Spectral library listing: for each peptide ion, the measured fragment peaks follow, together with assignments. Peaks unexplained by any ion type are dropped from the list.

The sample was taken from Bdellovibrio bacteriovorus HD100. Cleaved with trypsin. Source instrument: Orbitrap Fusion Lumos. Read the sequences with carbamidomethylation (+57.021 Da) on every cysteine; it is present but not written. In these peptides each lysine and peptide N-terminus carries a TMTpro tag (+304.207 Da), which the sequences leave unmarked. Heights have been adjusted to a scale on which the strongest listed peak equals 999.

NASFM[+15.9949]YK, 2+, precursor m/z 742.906
305.214 78 tag ion
391.261 39 a1
419.257 139 b1
451.320 129 y1
490.294 95 b2
549.333 27 a3
577.326 119 b3
614.383 116 y2
696.400 201 a4
697.419 133 y3-CH4SO
710.906 999 precursor-CH4SO++
724.394 133 b4
761.417 39 y3
807.431 100 b5-CH4SO
844.486 82 y4-CH4SO
871.433 36 b5
931.518 79 y5-CH4SO
970.496 63 b6-CH4SO
1002.552 57 y6-CH4SO
Estimated confidence: 99%

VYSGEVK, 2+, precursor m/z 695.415
305.214 298 tag ion
376.287 397 a1
404.282 999 b1
437.165 49 int(YSGE)
451.319 664 y1
539.348 46 a2
550.387 349 y2
567.345 373 b2
626.383 41 a3
654.378 216 b3
679.427 86 y3
686.409 77 precursor-H2O++
711.398 117 b4
736.451 329 y4
812.446 97 a5
823.483 424 y5
840.441 552 b5
911.514 67 a6
939.509 462 b6
986.545 778 y6
Estimated confidence: 99%

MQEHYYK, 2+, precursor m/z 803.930
305.215 179 tag ion
408.261 209 a1
436.256 503 b1
451.321 468 y1
564.314 368 b2
614.384 749 y2
665.364 162 a3
693.357 740 b3
777.447 723 y3
794.926 62 precursor-H2O++
830.415 999 b4
914.506 562 y4
965.484 342 a5
993.479 585 b5
1025.539 55 y5-H2O
1043.546 172 y5
1128.545 104 a6
1154.575 88 y6-NH3
1156.543 305 b6
1171.602 156 y6
Estimated confidence: 99%

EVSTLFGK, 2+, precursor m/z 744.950
305.214 715 tag ion
434.255 470 b1
451.318 999 y1
508.341 434 y2
533.327 229 b2
655.410 349 y3
721.404 333 b4
834.489 293 b5
956.576 283 y6
981.557 216 b6
Estimated confidence: 99%

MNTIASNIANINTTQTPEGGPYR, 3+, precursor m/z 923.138
200.139 174 int(NI-CO)
228.133 135 int(NI)
549.277 324 y5
633.333 125 b3-H2O
651.344 864 b3
764.428 584 b4
775.372 999 y7
835.467 611 b5
876.420 445 y8
904.490 270 b6-H2O
1004.484 133 y9
1005.483 167 y9 13C
1018.529 125 b7-H2O
1036.538 518 b7
1105.527 376 y10
1149.628 175 b8
1206.573 252 y11
1220.654 171 b9
1302.598 135 y12-H2O
1303.592 163 y12-NH3
1320.611 545 y12
1334.709 185 b10
1547.746 207 y14
1618.778 151 y15
1619.786 186 y15 13C
Estimated confidence: 99%